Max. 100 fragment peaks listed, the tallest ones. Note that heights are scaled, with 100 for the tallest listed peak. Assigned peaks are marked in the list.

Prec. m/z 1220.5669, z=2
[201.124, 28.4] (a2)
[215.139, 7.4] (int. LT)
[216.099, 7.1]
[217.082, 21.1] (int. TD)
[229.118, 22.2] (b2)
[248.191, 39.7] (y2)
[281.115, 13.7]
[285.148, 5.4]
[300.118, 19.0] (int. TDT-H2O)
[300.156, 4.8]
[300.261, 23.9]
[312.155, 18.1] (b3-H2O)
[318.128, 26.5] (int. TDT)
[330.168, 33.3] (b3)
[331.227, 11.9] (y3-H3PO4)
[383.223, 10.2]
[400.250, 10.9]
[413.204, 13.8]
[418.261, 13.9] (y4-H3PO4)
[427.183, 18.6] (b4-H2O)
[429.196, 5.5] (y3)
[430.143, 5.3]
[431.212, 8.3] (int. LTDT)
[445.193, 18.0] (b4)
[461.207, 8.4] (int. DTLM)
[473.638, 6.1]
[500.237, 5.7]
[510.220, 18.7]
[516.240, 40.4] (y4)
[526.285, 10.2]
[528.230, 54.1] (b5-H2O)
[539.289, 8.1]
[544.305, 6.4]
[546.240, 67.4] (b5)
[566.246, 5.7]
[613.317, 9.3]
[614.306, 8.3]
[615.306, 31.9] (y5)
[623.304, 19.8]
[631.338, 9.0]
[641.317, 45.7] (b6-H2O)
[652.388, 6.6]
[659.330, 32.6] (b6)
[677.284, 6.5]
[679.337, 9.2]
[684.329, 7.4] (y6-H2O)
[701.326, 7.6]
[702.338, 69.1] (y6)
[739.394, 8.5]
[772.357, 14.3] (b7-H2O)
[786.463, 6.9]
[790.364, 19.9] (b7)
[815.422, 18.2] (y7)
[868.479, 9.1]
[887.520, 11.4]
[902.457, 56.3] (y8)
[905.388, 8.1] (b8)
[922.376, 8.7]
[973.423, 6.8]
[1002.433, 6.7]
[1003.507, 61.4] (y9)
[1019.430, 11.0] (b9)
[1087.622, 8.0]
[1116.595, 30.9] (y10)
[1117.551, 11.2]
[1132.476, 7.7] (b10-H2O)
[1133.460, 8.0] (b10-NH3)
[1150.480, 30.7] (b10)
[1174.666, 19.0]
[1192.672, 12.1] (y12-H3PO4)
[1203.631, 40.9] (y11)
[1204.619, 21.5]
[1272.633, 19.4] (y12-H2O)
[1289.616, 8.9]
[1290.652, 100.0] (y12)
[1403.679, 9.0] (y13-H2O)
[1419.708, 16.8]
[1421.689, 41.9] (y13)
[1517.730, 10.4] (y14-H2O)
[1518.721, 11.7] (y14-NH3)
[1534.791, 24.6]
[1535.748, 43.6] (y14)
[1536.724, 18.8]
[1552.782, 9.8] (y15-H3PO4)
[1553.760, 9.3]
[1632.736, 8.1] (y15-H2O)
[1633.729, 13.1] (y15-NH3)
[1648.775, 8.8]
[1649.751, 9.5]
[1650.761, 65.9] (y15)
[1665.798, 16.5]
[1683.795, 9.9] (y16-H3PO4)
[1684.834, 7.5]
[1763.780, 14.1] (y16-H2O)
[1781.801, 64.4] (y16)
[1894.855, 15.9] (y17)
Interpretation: DLTDTLMDNMSSLTSLSVST(+79.97)PK(+4.03)
Reliability: 98%
Next best: n/a
PTMs: phosphorylation on T20 and a SILAC label on K22
Calculated monoisotopic mass: 2439.1100 Da
Precursor error: +3.8 ppm
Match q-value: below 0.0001
Protein: SCY1-like protein 2 (SCYL2, Q6P3W7)
Residues: 718-739
Organism: Homo sapiens
Precursor neutral mass: 2439.119 Da
Order taken from the database: D1-L2, P21-K22

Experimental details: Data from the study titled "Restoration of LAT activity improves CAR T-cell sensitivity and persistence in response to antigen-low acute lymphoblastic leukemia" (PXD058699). The sample under study is from Homo sapiens. Conditions of this sample: strain: Jurkat (CD22BBz CAR clone) co-incubated with NALM6; material: cells; time: 15 min co-incubation; extract: phosphopeptides (TiO2 and Fe-NTA enrichment); fraction: high pH fraction 5. The proteins were cleaved with trypsin. Spectra from Q Exactive HF-X, fragmentation method HCD.